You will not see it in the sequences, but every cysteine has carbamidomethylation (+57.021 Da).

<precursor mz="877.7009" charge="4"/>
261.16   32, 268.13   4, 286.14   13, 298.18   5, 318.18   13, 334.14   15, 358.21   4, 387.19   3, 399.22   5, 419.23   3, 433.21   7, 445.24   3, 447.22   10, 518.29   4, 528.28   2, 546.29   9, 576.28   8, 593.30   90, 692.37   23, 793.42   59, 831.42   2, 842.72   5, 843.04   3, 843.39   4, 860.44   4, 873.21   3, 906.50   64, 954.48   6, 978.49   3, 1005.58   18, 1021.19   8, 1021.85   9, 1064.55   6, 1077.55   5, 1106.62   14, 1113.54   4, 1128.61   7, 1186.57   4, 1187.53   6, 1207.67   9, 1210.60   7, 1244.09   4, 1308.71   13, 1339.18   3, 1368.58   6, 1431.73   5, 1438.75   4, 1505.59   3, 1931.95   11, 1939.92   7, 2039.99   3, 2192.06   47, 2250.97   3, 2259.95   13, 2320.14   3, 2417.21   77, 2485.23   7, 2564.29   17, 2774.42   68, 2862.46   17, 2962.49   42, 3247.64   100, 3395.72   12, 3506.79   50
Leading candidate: LFGEVTSPLFPKPYPNNFETTTVITVPTGYR, carrying a sodium ion in place of a proton (+21.982 Da) at an undetermined site
Estimated probability: 0.90
Not ruled out: none in contention
From protein: Complement C1r subcomponent (C1R, P00736)
Taxon: Homo sapiens
Measured neutral mass: 3506.774 Da
Interpreted peaks: 593.30: y5+, 692.37: y6+, 793.42: y7+, 906.50: y8+, 1106.62: y10+, 1207.67: y11+, 1308.71: y12+, 1931.95: y17+, 2192.06: y19+, 2320.14: y20+, 2417.21: y21+, 2564.29: y22+, 1339.18: y23++, 2774.42: y24+, 954.48: y25+++, 2962.49: y26+, 1021.19: y27+++, 3247.64: y29+, 261.16: b2+, 318.18: b3+, 447.22: b4+, 546.29: b5+, 831.42: b8+, 576.28: y5-NH3+, 445.24: y8-NH3++, 528.28: b5-H2O+, 419.23: a4+, 518.29: a5+, 268.13: int. GEV-H2O, 286.14: int. GEV, 298.18: int. SPL, 334.14: int. FGE, 358.21: int. PLF, 387.19: int. GEVT, 399.22: int. TSPL, 433.21: int. FGEV

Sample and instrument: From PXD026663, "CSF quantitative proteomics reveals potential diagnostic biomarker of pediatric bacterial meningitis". Taxon: Homo sapiens. The digestion used trypsin. Instrument used: Q Exactive. These are deconvoluted peaks, so an ion of higher charge, the precursor included, can appear at its 1+ m/z.